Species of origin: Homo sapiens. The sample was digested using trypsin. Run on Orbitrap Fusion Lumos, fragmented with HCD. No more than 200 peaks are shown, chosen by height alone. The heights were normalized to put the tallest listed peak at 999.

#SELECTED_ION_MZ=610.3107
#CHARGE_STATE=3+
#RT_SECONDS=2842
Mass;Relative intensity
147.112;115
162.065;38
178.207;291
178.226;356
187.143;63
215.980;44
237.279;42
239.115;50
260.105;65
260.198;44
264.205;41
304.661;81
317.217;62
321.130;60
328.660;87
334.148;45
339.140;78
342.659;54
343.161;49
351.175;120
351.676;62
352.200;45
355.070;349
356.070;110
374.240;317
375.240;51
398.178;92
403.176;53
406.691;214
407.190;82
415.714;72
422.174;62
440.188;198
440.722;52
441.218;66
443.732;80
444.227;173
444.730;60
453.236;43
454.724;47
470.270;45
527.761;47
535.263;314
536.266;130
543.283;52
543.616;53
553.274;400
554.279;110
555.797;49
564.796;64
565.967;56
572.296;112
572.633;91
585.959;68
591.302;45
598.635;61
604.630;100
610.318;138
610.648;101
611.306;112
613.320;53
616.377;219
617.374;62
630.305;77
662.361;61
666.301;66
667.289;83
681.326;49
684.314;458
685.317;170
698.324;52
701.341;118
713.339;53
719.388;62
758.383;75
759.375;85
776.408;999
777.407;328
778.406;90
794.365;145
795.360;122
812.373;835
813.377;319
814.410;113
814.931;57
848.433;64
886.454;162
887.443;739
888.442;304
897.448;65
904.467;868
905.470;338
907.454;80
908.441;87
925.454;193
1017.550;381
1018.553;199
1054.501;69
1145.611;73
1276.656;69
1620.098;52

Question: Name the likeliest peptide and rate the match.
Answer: NSHTIMQIQC[Carbamidomethyl]K[GG]GGLK, probability 99%

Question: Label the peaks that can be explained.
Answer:
- 147.112: y1
- 239.115: internal-HT
- 260.105: internal-MQ
- 260.198: y2
- 317.217: y3
- 321.130: b3-H2O
- 334.148: b6-NH3²⁺
- 339.140: b3
- 342.659: b6²⁺
- 343.161: b6²⁺+i
- 352.200: internal-HTI
- 374.240: y4
- 375.240: y4+i
- 398.178: b7-NH3²⁺
- 403.176: internal-C[Carbamidomethyl]K[GG]
- 406.691: b7²⁺
- 407.190: b7²⁺+i
- 422.174: b4-H2O
- 440.188: b4
- 444.227: y7-NH3²⁺
- 444.730: y7-NH3²⁺+i
- 454.724: b8-NH3²⁺
- 470.270: internal-K[GG]GGL
- 535.263: b5-H2O
- 536.266: b5-H2O+i
- 543.283: y13³⁺
- 543.616: y13³⁺+i
- 553.274: b5
- 554.279: b5+i
- 564.796: y9-NH3²⁺
- 572.296: y14³⁺
- 572.633: y14³⁺+i
- 604.630: prec-NH3³⁺
- 616.377: y5
- 666.301: b6-H2O
- 667.289: b6-NH3
- 684.314: b6
- 685.317: b6+i
- 759.375: y6-NH3
- 776.408: y6
- 777.407: y6+i
- 778.406: y6+2i
- 794.365: b7-H2O
- 812.373: b7
- 813.377: b7+i
- 887.443: y7-NH3
- 888.442: y7-NH3+i
- 904.467: y7
- 905.470: y7+i
- 907.454: b8-H2O
- 925.454: b8
- 1017.550: y8
- 1018.553: y8+i
- 1145.611: y9
- 1276.656: y10